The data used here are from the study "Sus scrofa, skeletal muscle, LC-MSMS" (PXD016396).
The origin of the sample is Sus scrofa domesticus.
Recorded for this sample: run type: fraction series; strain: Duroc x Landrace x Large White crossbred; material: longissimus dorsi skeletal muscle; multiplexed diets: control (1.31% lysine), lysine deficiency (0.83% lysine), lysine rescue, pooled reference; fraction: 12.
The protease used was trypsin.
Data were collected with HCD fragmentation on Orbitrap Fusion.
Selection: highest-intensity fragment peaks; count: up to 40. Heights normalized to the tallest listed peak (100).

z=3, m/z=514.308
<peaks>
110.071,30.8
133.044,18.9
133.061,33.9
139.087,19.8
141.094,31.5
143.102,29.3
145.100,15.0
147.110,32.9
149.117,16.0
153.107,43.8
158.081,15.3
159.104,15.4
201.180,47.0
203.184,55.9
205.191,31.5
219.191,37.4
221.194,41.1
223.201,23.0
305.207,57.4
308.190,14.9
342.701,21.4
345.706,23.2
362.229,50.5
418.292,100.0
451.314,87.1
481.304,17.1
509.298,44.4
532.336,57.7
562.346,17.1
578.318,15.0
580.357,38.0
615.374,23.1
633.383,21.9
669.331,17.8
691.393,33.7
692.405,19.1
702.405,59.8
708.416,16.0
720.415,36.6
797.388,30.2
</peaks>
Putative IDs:
  [iTRAQ8plex]-LNTSIQEK[iTRAQ8plex] | 0.99
Modified residues: an iTRAQ 8-plex tag on the N-terminus and an iTRAQ 8-plex tag on K8
Formula: C53[13C]14H117N17[15N]2O21
Calculated mass: 1539.9082 Da
Matched intensity: 38%
Bond coverage: 7 of 7
Observed mass: 1539.902 Da
Assigned peaks:
* 345.71 = y3-H2O++
* 418.29 = b1
* 451.31 = y1
* 532.34 = b2
* 562.35 = y2-H2O
* 580.36 = y2
* 615.37 = b3-H2O
* 633.38 = b3
* 691.39 = y3-NH3
* 702.41 = b4-H2O
* 708.42 = y3
* 720.42 = b4